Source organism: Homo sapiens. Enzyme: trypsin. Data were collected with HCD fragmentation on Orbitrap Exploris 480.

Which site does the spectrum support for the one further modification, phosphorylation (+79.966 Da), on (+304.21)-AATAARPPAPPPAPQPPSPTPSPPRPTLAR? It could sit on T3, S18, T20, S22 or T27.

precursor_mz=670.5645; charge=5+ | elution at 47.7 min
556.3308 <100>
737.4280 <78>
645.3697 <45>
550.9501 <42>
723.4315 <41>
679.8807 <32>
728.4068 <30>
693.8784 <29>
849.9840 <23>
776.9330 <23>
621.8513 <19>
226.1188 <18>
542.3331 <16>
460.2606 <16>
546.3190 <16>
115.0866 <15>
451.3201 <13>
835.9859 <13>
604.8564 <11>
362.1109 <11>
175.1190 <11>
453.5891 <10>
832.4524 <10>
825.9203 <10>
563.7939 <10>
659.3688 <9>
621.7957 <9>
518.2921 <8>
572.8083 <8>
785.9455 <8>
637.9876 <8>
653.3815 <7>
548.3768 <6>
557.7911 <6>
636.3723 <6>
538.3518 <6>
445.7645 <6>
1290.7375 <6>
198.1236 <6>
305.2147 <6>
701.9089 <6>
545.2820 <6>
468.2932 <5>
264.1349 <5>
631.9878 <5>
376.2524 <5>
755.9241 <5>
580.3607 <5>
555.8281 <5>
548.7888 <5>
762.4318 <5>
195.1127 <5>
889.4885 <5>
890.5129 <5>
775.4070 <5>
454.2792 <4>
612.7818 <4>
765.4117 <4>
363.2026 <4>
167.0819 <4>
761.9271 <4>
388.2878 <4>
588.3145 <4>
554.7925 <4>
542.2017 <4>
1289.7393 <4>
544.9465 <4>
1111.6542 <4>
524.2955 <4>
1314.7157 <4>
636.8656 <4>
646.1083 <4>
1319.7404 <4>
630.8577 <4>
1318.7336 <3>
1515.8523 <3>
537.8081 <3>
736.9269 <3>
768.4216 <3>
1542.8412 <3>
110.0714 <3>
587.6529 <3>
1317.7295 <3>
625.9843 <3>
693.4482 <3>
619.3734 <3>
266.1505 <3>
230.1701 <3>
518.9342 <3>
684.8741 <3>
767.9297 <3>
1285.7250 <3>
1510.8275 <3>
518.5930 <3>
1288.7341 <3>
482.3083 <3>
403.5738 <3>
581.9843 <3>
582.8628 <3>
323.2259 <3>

For y12++ at 645.3697 and y12 at 1289.7393, S18 gives a match and placement on T20 gives none. The fragment evidence, y10++ at 546.3190, y12++ at 645.3697 and y12 at 1289.7393, agrees with S18 but not with S22. y8++ at 454.2792, y10++ at 546.3190 and y12++ at 645.3697 will fit S18 but will not fit T27. So it is S18: (+304.21)-AATAARPPAPPPAPQPPS(+79.97)PTPSPPRPTLAR.

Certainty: very strong
Ion assignments: y1 = 175.1190 | int PP = 195.1127 | int PQ-CO = 198.1236 | int PQ = 226.1188 | int PPA = 266.1505 | intact tag = 305.2147 | int PPS(+79.97) = 362.1109 | int PPAP = 363.2026 | b1 = 376.2524 | y8-NH3++ = 445.7645 | y8++ = 454.2792 | int RPTL = 468.2932 | y10-NH3++ = 537.8081 | y10++ = 546.3190 | y15+++ = 550.9501 | b9++ = 556.3308 | int PPPAPQ = 588.3145 | b10++ = 604.8564 | b4 = 619.3734 | y17+++ = 625.9843 | y12++ = 645.3697 | b11++ = 653.3815 | y13-H3PO4++ = 679.8807 | b12++ = 701.9089 | y14-H3PO4++ = 728.4068 | b13++ = 737.4280 | y15-H3PO4++ = 776.9330 | y15++ = 825.9203 | b15++ = 849.9840 | y8-NH3 = 890.5129 | b9 = 1111.6542 | b11-NH3 = 1288.7341 | y12 = 1289.7393 | y12 iso1 = 1290.7375